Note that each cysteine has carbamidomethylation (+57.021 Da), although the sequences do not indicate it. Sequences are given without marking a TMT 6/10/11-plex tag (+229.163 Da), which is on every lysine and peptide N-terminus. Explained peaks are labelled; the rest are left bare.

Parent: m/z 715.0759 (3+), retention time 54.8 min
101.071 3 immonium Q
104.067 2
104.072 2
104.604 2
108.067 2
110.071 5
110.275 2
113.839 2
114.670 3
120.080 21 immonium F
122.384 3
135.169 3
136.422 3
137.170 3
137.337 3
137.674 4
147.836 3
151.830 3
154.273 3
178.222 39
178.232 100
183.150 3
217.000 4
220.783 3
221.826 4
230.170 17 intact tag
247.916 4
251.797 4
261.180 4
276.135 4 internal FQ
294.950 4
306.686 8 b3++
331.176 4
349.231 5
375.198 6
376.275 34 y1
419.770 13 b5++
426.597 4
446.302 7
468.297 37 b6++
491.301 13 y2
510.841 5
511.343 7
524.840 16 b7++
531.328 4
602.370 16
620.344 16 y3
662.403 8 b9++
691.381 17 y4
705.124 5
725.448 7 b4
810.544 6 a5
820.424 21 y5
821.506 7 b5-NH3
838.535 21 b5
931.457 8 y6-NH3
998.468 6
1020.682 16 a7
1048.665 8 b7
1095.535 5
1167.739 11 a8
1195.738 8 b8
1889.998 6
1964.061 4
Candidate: RPEILPLFQEAEDK (0.99)
PTMs: only the fixed ones; Backbone bonds with an ion: 11 of 13; Observed mass: 2142.206 Da

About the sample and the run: Derived from Rattus norvegicus. For digestion, trypsin was used. The instrument was Q Exactive, and the fragmentation method was HCD.